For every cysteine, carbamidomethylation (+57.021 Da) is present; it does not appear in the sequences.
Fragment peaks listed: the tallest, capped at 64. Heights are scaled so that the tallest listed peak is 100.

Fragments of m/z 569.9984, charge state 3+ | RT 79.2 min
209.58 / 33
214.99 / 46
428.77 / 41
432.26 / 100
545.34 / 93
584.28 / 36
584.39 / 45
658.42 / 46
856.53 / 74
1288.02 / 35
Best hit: VAPVINNGSPTILGK(lac)R
Chance of being right: 0.40
Precursor neutral mass: 1706.973 Da
Interpreted peaks: {"432.26": "y3", "545.34": "y4", "658.42": "y5", "856.53": "y7", "428.77": "y7^2"}

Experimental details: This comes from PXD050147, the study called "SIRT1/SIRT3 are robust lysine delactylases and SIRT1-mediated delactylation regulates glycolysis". The sample was sourced from Homo sapiens. Sample conditions: strain: HepG2; material: cells; health: hepatoblastoma; genotype: wild type; extract: lysine lactylation peptide enrichment (pan anti-Kla). Protein cleavage by trypsin. Mass spectrometer: Q Exactive HF. Fragmentation method: HCD.